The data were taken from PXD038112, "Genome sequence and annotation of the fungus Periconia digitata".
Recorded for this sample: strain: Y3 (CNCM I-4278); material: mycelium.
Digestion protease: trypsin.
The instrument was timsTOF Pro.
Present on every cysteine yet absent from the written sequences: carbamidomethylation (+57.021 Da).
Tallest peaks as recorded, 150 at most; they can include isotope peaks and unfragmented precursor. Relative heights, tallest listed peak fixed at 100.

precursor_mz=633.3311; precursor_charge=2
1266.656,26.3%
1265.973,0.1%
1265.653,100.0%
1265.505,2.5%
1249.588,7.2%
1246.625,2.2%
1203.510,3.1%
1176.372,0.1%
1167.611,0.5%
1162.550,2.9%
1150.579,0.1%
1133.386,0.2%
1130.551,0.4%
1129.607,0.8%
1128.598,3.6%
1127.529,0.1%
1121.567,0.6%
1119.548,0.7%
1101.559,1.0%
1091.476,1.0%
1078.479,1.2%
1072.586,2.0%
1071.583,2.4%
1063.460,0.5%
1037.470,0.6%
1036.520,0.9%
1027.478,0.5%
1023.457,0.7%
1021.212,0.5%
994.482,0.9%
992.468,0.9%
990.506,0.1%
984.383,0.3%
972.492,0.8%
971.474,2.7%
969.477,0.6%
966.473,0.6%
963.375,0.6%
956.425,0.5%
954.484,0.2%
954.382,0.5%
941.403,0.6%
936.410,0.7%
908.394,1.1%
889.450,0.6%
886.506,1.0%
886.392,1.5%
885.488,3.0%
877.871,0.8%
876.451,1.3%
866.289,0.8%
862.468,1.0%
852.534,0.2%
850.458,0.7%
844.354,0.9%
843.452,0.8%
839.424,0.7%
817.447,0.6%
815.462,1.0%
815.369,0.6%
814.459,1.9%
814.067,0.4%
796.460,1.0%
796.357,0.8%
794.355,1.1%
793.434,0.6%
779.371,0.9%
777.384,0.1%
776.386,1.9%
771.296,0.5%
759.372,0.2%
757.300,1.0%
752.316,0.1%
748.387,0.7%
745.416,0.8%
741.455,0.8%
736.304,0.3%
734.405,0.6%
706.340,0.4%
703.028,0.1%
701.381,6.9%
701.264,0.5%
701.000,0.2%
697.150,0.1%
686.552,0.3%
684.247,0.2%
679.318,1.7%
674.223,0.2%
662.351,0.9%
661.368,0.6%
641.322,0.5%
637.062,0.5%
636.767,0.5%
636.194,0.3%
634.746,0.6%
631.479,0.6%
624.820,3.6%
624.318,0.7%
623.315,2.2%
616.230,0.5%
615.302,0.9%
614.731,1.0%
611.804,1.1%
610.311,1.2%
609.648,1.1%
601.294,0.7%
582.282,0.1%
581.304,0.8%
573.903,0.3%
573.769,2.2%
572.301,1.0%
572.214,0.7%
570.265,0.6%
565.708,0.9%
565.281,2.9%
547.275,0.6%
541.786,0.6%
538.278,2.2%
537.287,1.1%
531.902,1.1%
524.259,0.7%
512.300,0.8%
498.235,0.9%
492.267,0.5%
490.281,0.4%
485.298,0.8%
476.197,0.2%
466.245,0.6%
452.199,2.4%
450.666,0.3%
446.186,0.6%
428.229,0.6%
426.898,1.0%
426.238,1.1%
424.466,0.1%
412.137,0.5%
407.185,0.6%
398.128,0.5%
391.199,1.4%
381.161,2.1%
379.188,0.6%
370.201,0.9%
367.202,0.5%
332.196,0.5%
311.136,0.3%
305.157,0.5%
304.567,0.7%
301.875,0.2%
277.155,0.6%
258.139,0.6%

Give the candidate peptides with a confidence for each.
HGWALPNITEK
Match probability: 0.99
Alternative assignments: none close

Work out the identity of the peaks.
{"258.139": "y2-H2O", "381.161": "b3", "452.199": "b4", "490.281": "y4", "537.287": "a5", "547.275": "b5-H2O", "565.281": "b5", "624.820": "precursor-NH3++", "701.381": "y6", "748.387": "a7", "776.386": "b7", "777.384": "b7 isotope", "796.460": "y7-H2O", "814.459": "y7", "815.462": "y7 isotope", "885.488": "y8", "889.450": "b8", "972.492": "b9-H2O", "990.506": "b9", "1071.583": "y9", "1072.586": "y9 isotope", "1119.548": "b10", "1128.598": "y10", "1129.607": "y10 isotope", "1265.653": "precursor", "1266.656": "precursor isotope"}

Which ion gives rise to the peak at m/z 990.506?
Peak m/z 990.506 -> b9: the first 9 residues (HGWALPNIT), charge 1+.

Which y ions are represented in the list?
y4, y6, y7, y8, y9 and y10.

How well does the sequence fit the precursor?
The m/z calculates to 633.3355, so the error is -6.9 ppm.